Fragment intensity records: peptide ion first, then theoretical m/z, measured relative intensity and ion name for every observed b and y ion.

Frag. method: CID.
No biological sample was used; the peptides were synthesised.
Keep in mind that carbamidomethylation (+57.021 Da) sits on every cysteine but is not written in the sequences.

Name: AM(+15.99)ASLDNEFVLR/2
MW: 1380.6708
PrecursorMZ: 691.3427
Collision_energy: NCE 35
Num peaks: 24
219.080 19 b2+
288.203 25 y2+
290.117 17 b3+
377.149 14 b4+
387.271 31 y3+
389.216 3 y6++
446.730 3 y7++
490.233 17 b5+
503.272 6 y8++
534.340 39 y4+
582.306 14 y10++
605.260 22 b6+
655.824 36 y11++
663.382 28 y5+
719.303 8 b7+
777.425 44 y6+
848.345 22 b8+
892.452 100 y7+
995.414 14 b9+
1005.536 42 y8+
1092.568 69 y9+
1094.482 17 b10+
1163.605 100 y10+
1207.566 28 b11+

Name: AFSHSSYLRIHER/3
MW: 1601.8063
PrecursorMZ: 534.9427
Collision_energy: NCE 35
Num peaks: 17
175.119 4 y1+
219.113 4 b2+
306.145 2 b3+
412.248 1 y6++
441.220 2 y3+
443.204 3 b4+
447.211 1 b8++
493.780 5 y7++
525.262 27 b9++
554.305 2 y4+
580.812 52 y9++
581.804 6 b10++
649.342 32 y10++
650.333 6 b11++
692.858 100 y11++
714.855 10 b12++
766.392 3 y12++

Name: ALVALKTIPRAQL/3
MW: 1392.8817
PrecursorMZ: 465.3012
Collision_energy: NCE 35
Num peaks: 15
185.128 8 b2+
284.197 4 b3+
292.679 10 y5++
349.221 1 y6++
355.234 1 b4+
405.776 6 b8++
520.335 3 y9++
555.853 15 y10++
567.872 1 b11++
584.352 36 y5+
596.413 5 b6+
605.388 100 y11++
631.901 8 b12++
697.461 9 b7+
810.545 3 b8+

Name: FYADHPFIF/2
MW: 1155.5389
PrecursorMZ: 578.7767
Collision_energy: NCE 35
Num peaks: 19
166.086 6 y1+
279.170 7 y2+
311.139 13 b2+
330.679 10 y5++
382.176 2 b3+
388.192 1 y6++
423.711 4 y7++
439.695 2 b7++
496.237 100 b8++
497.203 2 b4+
505.243 3 y8++
523.292 9 y4+
634.262 7 b5+
731.315 2 b6+
775.377 4 y6+
846.414 35 y7+
878.383 12 b7+
991.467 45 b8+
1009.478 3 y8+